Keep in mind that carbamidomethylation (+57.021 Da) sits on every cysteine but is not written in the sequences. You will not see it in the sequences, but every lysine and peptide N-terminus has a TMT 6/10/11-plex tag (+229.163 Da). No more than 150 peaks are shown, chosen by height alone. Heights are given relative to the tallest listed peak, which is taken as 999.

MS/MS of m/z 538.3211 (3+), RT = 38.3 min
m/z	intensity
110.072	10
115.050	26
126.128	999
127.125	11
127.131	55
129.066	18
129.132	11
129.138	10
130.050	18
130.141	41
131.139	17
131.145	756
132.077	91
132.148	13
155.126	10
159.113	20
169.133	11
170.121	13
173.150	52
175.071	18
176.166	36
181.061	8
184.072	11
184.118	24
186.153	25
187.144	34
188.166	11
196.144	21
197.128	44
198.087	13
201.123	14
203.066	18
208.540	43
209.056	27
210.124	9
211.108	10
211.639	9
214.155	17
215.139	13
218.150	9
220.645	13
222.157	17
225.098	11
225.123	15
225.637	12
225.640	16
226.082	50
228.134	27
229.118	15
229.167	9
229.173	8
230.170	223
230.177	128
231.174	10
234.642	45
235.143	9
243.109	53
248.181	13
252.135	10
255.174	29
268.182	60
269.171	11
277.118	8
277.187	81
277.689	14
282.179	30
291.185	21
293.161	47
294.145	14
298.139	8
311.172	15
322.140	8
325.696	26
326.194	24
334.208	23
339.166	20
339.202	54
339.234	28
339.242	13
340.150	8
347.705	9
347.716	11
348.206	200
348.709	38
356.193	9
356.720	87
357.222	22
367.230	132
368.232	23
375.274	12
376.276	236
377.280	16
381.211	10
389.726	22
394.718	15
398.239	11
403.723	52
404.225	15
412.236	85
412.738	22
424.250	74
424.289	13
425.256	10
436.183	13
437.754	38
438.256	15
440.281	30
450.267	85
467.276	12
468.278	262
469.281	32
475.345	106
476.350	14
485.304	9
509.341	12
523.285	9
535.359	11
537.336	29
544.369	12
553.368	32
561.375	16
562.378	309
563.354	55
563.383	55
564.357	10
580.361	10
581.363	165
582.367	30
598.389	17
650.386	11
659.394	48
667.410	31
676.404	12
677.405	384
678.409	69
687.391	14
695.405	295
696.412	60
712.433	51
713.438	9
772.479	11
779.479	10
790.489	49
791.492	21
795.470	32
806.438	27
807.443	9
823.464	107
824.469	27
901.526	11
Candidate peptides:
  HTLNQIDSVK | 99%
PTMs: only the fixed ones; Elemental formula: C65[13C]8H123N17[15N]2O21; Monoisotopic mass: 1611.9350 Da; Intensity explained: 76%; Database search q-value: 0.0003; Order taken from the database: none
Fragment assignments:
* 126.13 = tag reporter
* 131.15 = tag reporter
* 677.41 = y4
* 562.38 = y3
* 695.41 = b4
* 468.28 = b2
* 376.28 = y1
* 230.17 = intact tag
* 348.21 = b4^2
* 581.36 = b3
* 367.23 = b1
* 823.46 = b5
* 475.35 = y2
* 412.24 = b5^2
* 450.27 = b2-18
* 678.41 = y4 iso1
* 696.41 = b4 iso1
* 563.35 = b3-18
* 127.13 = tag reporter
* 563.38 = y3 iso1
* 243.11 = NQ internal
* 403.72 = b5-17^2
* 790.49 = y5
* 659.39 = y4-18
* 234.64 = b2^2
* 197.13 = TL-18 internal
* 130.14 = tag reporter
* 348.71 = b4^2 iso1
* 187.14 = TL-28 internal
* 553.37 = a3
* 795.47 = a5
* 469.28 = LNQI internal
* 667.41 = a4
* 282.18 = b3-18^2
* 440.28 = a2
* 582.37 = b3 iso1
* 339.23 = a1
* 228.13 = LN internal
* 806.44 = b5-17
* 824.47 = b5 iso1
* 184.12 = b1^2
* 368.23 = b1 iso1
* 412.74 = b5^2 iso1
* 791.49 = y5 iso1
* 291.19 = b3^2
* 203.07 = DS internal
* 175.07 = DS-28 internal
* 131.14 = tag reporter
* 377.28 = y1 iso1
* 404.23 = b5-17^2 iso1
* 229.12 = ID internal
* 201.12 = ID-28 internal
* 476.35 = y2 iso1
* 215.14 = TL internal
* 132.15 = tag reporter iso1
* 225.64 = b2-18^2
* 544.37 = y3-18
* 901.53 = y6-17
* 129.13 = tag reporter
* 772.48 = y5-18
* 127.13 = tag reporter
* 110.07 = immonium H
* 129.14 = tag reporter
* 231.17 = intact tag iso1
* 564.36 = b3-18 iso1
* 235.14 = b2^2 iso1
* 356.19 = LNQ internal
* 807.44 = b5-17 iso1

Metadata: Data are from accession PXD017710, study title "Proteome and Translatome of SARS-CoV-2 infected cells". The sample derives from Homo sapiens. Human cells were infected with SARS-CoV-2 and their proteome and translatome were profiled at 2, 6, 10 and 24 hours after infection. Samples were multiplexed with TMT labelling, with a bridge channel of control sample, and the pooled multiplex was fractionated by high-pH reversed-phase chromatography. Sample conditions: run type: fraction series; material: cells; fraction: 5. enzyme=trypsin. MS instrument: Q Exactive HF | fragmentation: HCD.